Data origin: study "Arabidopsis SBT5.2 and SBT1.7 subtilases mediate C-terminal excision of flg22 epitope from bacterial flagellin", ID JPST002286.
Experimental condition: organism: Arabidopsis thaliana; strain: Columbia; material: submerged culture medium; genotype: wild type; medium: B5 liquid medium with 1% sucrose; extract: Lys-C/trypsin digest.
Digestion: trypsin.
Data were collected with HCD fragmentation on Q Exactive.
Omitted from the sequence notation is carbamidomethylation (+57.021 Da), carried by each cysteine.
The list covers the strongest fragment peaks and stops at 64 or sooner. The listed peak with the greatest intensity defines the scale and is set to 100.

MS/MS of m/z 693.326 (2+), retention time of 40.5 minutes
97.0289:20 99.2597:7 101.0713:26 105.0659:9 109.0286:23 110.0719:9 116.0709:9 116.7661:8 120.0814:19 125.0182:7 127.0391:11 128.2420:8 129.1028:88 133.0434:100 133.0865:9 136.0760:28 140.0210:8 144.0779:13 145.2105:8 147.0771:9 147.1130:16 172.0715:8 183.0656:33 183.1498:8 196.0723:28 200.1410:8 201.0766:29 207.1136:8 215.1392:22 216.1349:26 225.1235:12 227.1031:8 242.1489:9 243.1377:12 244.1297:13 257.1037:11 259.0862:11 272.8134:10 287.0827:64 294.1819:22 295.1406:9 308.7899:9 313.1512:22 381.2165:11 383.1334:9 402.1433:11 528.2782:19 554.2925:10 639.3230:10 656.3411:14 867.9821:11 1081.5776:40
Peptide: GSCPSQIQFSKF (near certain)
PTMs: only the fixed ones
Calculated mass: 1384.6445 Da
Bonds covered: 6 of 11
Source protein: F7A19.32 protein (At1g14220, Q9XI64)
Protein positions: 217-228
Observed mass: 1384.637 Da
Order taken from the database: G1-C3, S5-I7, K11-F12
Annotated peaks: {"101.0713": "Q immonium", "120.0814": "F immonium", "133.0434": "C(cam) immonium", "287.0827": "b3-H2O", "294.1819": "y2", "295.1406": "int. PSQ-H2O", "313.1512": "int. PSQ", "381.2165": "y3", "402.1433": "b4", "528.2782": "y4", "554.2925": "int. PSQIQ", "639.3230": "y5-NH3", "656.3411": "y5", "1081.5776": "y9"}